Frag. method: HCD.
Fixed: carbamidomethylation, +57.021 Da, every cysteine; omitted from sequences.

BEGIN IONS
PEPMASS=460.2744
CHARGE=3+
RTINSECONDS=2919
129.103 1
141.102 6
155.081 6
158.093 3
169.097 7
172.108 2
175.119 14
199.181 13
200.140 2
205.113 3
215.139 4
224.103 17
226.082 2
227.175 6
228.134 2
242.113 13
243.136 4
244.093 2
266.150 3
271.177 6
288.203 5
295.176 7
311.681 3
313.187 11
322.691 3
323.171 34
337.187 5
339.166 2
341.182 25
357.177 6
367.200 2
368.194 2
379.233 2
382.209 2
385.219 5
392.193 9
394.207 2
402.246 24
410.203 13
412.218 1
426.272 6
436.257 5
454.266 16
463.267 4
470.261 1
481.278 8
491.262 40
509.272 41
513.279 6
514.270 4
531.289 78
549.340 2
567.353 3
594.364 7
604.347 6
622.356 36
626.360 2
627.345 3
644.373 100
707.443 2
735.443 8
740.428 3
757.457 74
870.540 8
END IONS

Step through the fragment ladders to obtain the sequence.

The precursor ion (m/z 460.2744, charge 3+) has a neutral mass of 1377.801 Da.

Take water plus a proton (19.018) as the start and read the y series from the C-terminus:
y1 175.119: +156.101 = R
y2 288.203: +113.084 = L/I
y3 402.246: +114.043 = N
y4 531.289: +129.043 = E
y5 644.373: +113.084 = L/I
y6 757.457: +113.084 = L/I
y7 870.540: +113.083 = L/I
From: last y ion; to: whole peptide (MH+); difference: 508.27 = a gap of unknown composition

b series read N-terminus first; origin at a proton (1.007):
b2 169.097: +168.090 = a mass that would fit A + P
b3 266.150: +97.053 = P
b4 323.171: +57.021 = G
b5 410.203: +87.032 = S
b6 509.272: +99.069 = V
b7 622.356: +113.084 = L/I
b8 735.443: +113.087 = L/I

Putting the steps together: [168.090]PGSVLLLENLR. This is not a full sequence. L is written for L/I.

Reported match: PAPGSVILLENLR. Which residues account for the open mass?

Gap 168.090 -> PA (168.090)
Its calculated mass is 1377.798 Da, and the precursor gives 1377.801.

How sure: confident
Ions assigned:
a2	141.10
int(PG)	155.08
y1-NH3	158.09
b2	169.10
y1	175.12
int(IL-CO)	199.18
int(NL-CO)	200.14
int(LE-CO)	215.14
int(PGS-H2O)	224.10
int(EN-H2O)	226.08
int(IL)	227.18
int(NL)	228.13
int(PGS)	242.11
int(LE)	243.14
int(EN)	244.09
b3	266.15
y2-NH3	271.18
y2	288.20
a4	295.18
y5++	322.69
b4	323.17
int(LEN-H2O)	339.17
int(PGSV)	341.18
int(LEN)	357.18
y6++	379.23
a5	382.21
y3-NH3	385.22
b5-H2O	392.19
y3	402.25
b5	410.20
precursor-H2O+++	454.27
int(LLEN)	470.26
a6	481.28
b6-H2O	491.26
b6	509.27
y4-H2O	513.28
y4	531.29
int(PGSVIL)	567.35
a7	594.36
b7-H2O	604.35
b7	622.36
y5-H2O	626.36
y5-NH3	627.35
y5	644.37
a8	707.44
b8	735.44
y6-NH3	740.43
y6	757.46
y7	870.54